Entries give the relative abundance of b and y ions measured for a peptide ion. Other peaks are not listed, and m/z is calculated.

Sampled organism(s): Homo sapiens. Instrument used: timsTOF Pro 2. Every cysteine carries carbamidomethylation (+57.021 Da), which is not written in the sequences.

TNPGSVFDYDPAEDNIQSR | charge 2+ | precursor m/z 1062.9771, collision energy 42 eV
[
[370.172, 100] [b4]
[390.210, 59] [y3]
[503.294, 30] [y4]
[556.273, 21] [b6]
[617.337, 70] [y5]
[703.341, 38] [b7]
[732.363, 35] [y6]
[932.443, 34] [y8]
[981.431, 56] [b9]
[1029.496, 59] [y9]
[1096.458, 22] [b10]
[1144.523, 47] [y10]
[1307.586, 24] [y11]
[1422.613, 29] [y12]
[1668.750, 37] [y14]
]

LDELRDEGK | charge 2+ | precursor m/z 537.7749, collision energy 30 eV
[
[204.134, 5] [y2]
[229.118, 25] [b2]
[333.177, 27] [y3]
[358.161, 30] [b3]
[448.204, 35] [y4]
[471.245, 34] [b4]
[604.305, 47] [y5]
[627.346, 30] [b5]
[717.389, 47] [y6]
[742.373, 63] [b6]
[846.432, 79] [y7]
[871.416, 63] [b7]
[928.437, 58] [b8]
[961.458, 100] [y8]
]

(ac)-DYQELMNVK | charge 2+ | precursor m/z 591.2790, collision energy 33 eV
[
[246.181, 100] [y2]
[321.108, 46] [b2]
[360.224, 59] [y3]
[449.167, 95] [b3]
[491.265, 56] [y4]
[578.209, 50] [b4]
[604.349, 55] [y5]
[691.293, 55] [b5]
[733.391, 65] [y6]
[822.334, 33] [b6]
[861.450, 38] [y7]
[1024.513, 46] [y8]
]

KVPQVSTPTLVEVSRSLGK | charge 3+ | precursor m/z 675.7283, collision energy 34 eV
[
[317.218, 3] [y3]
[373.730, 11] [y7^2+]
[419.245, 15] [b8^2+]
[438.251, 10] [y8^2+]
[453.282, 7] [b4]
[487.785, 11] [y9^2+]
[544.327, 17] [y10^2+]
[552.350, 14] [b5]
[560.352, 14] [y5]
[575.845, 12] [b11^2+]
[594.851, 11] [y11^2+]
[639.382, 4] [b6]
[640.366, 12] [b12^2+]
[643.377, 42] [y12^2+]
[647.383, 27] [y6]
[693.901, 11] [y13^2+]
[737.417, 41] [y14^2+]
[740.430, 2] [b7]
[746.452, 27] [y7]
[786.951, 28] [y15^2+]
[811.467, 6] [b15^2+]
[850.981, 16] [y16^2+]
[875.495, 22] [y8]
[899.507, 100] [y17^2+]
[911.525, 11] [b17^2+]
[938.531, 10] [b9]
[940.036, 16] [b18^2+]
[949.041, 33] [y18^2+]
[974.563, 29] [y9]
[1051.615, 13] [b10]
[1087.647, 11] [y10]
[1188.695, 4] [y11]
[1285.747, 11] [y12]
[1473.827, 6] [y14]
[1572.896, 4] [y15]
]

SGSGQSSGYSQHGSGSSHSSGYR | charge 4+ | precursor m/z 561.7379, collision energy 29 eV
[
[232.093, 41] [b3]
[353.667, 62] [y6^2+]
[395.204, 43] [y3]
[417.173, 49] [b5]
[482.236, 54] [y4]
[504.205, 46] [b6]
[541.237, 94] [y11^2+]
[569.268, 71] [y5]
[609.766, 71] [y12^2+]
[706.327, 53] [y6]
[717.311, 60] [y14^2+]
[793.359, 34] [y7]
[811.322, 34] [b9]
[827.354, 71] [y16^2+]
[870.870, 66] [y17^2+]
[880.391, 100] [y8]
[914.386, 87] [y18^2+]
[937.412, 37] [y9]
[1024.444, 69] [y10]
[1026.412, 45] [b11]
[1081.466, 40] [y11]
]

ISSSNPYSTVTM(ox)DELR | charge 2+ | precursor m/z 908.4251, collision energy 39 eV
[
[375.187, 58] [b4]
[417.246, 10] [y3]
[489.230, 91] [b5]
[532.273, 61] [y4]
[679.308, 49] [y5]
[749.346, 50] [b7]
[780.356, 100] [y6]
[836.378, 50] [b8]
[879.424, 43] [y7]
[937.426, 35] [b9]
[980.472, 21] [y8]
[1036.495, 59] [b10]
[1067.504, 89] [y9]
[1230.567, 45] [y10]
[1284.578, 32] [b12]
[1327.620, 67] [y11]
[1399.605, 20] [b13]
]